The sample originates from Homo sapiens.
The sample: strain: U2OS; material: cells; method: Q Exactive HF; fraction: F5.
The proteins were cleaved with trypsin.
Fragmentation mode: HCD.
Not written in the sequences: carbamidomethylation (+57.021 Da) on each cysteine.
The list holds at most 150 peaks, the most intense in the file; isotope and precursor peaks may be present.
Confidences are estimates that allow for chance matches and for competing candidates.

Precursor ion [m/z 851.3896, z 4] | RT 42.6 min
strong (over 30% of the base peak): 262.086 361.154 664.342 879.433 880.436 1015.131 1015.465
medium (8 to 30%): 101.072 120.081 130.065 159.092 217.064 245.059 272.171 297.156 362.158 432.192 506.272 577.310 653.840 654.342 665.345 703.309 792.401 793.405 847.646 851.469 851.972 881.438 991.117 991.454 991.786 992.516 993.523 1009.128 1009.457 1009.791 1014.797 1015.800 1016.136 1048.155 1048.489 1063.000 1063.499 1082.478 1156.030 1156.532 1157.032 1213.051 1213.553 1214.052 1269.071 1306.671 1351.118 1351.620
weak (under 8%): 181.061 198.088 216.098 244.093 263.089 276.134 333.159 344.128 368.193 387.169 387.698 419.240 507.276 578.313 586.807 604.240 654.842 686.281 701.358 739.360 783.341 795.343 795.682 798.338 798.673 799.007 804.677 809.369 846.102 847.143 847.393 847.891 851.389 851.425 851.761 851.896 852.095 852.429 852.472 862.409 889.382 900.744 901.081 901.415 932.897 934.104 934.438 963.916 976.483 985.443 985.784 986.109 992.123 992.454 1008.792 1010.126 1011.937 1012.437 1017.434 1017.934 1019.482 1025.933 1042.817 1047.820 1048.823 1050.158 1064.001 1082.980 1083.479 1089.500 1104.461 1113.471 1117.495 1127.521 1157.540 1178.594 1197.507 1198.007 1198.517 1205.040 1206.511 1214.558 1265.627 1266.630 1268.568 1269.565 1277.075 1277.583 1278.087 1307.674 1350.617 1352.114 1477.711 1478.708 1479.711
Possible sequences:
#1 M(ox)NVAGDVFQNGESATHHNPDSWISQSASFPR | 0.99
Intensity explained: 74%; Bonds covered: 23 of 30; From protein: Zinc finger MYM-type protein 2 (ZMYM2, Q9UBW7); Residues: 264-294; Organism: Homo sapiens; Measured neutral mass: 3401.529 Da
Annotated peaks:
101.072	Imm-Q
120.081	Imm-F
159.092	Imm-W
198.088	b2-CH4SO
216.098	internal-SQ
244.093	internal-AGD
245.059	b2-NH3
262.086	b2
263.089	b2 M+1
272.171	y2
276.134	internal-FQ
297.156	b3-CH4SO
333.159	a3
344.128	b3-NH3
361.154	b3
362.158	b3 M+1
368.193	b4-CH4SO
387.698	y7-H2O^2
419.240	y3
432.192	b4
506.272	y4
507.276	y4 M+1
577.310	y5
578.313	y5 M+1
604.240	b6
664.342	y6
665.345	y6 M+1
686.281	b7-NH3
703.309	b7
739.360	y13^2
792.401	y7
793.405	y7 M+1
851.389	p^4
862.409	y8-NH3
879.433	y8
880.436	y8 M+1
881.438	y8 M+2
900.744	y24^3
901.081	y24^3 M+1
901.415	y24^3 M+2
991.117	y27^3
991.454	y27^3 M+1
991.786	y27^3 M+2
992.123	y27^3 M+3
992.516	y9
993.523	y9 M+1
1011.937	b19^2
1012.437	b19^2 M+1
1014.797	y28^3
1015.131	y28^3 M+1
1015.465	y28^3 M+2
1015.800	y28^3 M+3
1019.482	y18^2
1047.820	y29^3
1048.155	y29^3 M+1
1048.489	y29^3 M+2
1048.823	y29^3 M+3
1063.000	y19^2
1063.499	y19^2 M+1
1064.001	y19^2 M+2
1104.461	b21-NH3^2
1127.521	y20^2
1156.030	y21^2
1156.532	y21^2 M+1
1157.032	y21^2 M+2
1157.540	y21^2 M+3
1178.594	y10
1197.507	b22-NH3^2
1198.007	b22-NH3^2 M+1
1198.517	b22-NH3^2 M+2
1213.051	y22^2
1213.553	y22^2 M+1
1214.052	y22^2 M+2
1214.558	y22^2 M+3
1265.627	y11
1266.630	y11 M+1
1268.568	y23-NH3^2
1269.071	y23-NH3^2 M+1
1269.565	y23-NH3^2 M+2
1277.075	y23^2
1277.583	y23^2 M+1
1278.087	y23^2 M+2
1350.617	y24^2
1351.118	y24^2 M+1
1351.620	y24^2 M+2
1352.114	y24^2 M+3
1477.711	y13
1478.708	y13 M+1
1479.711	y13 M+2